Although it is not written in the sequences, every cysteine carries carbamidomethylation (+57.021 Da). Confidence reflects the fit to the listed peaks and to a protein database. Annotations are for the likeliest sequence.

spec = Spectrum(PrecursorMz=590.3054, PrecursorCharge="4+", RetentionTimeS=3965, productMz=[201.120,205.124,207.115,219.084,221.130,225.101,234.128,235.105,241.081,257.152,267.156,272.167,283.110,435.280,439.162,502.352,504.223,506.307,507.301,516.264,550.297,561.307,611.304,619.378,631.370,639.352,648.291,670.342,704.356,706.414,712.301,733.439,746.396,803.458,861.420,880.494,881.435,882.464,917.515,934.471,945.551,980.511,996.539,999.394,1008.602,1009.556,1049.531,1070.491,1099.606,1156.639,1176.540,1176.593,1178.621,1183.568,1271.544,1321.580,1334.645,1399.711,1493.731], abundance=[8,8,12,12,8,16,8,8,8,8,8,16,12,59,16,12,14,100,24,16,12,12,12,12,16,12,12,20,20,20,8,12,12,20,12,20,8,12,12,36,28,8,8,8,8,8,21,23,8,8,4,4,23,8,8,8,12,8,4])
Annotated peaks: 201.12 is b2, 506.31 is y4, 619.38 is y5, 704.36 is b12²⁺, 706.41 is y6, 934.47 is y9-NH3, 1070.49 is b9, 1183.57 is b10
Suggested sequence: SLLHGDYFHLHSSSASLAFLR - good
Mods: none | Formula: C108H160N30O30 | Monoisotopic mass: 2357.1917 Da | Precursor error: +0.4 ppm | Share of listed intensity explained: 26% | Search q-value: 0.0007 | Protein: Glycosyl hydrolase family 13 catalytic domain-containing protein (LOC110500797, A0A8C7RM89) | Species: Oncorhynchus mykiss

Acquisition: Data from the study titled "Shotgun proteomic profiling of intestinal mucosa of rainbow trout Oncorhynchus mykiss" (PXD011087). Material from Oncorhynchus mykiss was analysed. Recorded for this sample: material: posterior intestinal mucosa; treatment: Yersinia ruckeri biotype 1 (CSF007-82) bath exposure; time: 3 days post exposure; extract: FASP tryptic digest. Enzymatic digestion was performed using trypsin. Instrument of acquisition: TripleTOF 5600.